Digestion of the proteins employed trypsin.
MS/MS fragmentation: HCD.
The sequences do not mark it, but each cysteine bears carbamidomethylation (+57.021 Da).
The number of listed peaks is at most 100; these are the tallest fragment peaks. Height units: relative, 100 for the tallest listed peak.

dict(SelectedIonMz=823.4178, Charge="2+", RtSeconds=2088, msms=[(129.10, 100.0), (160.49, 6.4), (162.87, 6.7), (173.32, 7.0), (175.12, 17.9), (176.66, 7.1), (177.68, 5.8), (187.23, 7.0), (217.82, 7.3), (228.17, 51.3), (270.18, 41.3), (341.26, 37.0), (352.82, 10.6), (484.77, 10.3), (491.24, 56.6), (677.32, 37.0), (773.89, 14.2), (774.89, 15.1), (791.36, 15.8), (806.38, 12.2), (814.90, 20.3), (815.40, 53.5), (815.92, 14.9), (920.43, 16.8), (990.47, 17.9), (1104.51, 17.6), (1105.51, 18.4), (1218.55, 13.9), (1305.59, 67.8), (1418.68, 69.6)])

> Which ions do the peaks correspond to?
175.12,y1
228.17,b2
341.26,b3
491.24,y4
677.32,y5
773.89,y13++
791.36,y6
814.90,prec-NH3++
990.47,y8
1104.51,y9
1105.51,y9 13C
1218.55,y10
1305.59,y11
1418.68,y12

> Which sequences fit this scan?
VKLSNNAQNWGMQR (prob. 0.99)

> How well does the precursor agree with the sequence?
Taking 823.4150 as the calculated m/z, the error equals +3.4 ppm.

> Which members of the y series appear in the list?
y1, y4, y5, y6, y8, y9, y10, y11, y12 and y13.

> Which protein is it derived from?
Bifunctional 3'-phosphoadenosine 5'-phosphosulfate synthase 1 (PAPSS1, O43252), residues 11 to 24.

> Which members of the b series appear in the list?
b2 and b3.